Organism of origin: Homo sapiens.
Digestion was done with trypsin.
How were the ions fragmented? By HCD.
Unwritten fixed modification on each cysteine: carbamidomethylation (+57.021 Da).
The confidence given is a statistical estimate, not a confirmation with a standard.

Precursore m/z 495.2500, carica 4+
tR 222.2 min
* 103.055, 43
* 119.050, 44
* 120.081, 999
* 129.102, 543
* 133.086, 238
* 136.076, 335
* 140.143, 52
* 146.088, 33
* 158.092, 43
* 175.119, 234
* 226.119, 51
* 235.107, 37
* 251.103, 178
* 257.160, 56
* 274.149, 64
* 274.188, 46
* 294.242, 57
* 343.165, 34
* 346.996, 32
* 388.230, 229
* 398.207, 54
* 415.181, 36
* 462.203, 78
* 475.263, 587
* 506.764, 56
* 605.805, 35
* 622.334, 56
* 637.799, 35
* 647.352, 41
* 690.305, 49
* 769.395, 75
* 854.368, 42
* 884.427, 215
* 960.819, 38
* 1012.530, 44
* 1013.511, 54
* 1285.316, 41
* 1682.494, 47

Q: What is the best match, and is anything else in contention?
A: M(+15.99)KDALDYLKDFFSNVR (confident, 98%)

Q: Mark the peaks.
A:
120.081 → imm(F)
136.076 → imm(Y)
158.092 → y_1-NH3
175.119 → y_1
235.107 → internal FS
257.160 → y_2-NH3
274.188 → y_2
388.230 → y_3
398.207 → b_4-CH4SO
415.181 → internal DALD
462.203 → b_4
475.263 → y_4
506.764 → y_8^2
622.334 → y_5
690.305 → b_6
769.395 → y_6
884.427 → y_7
1012.530 → y_8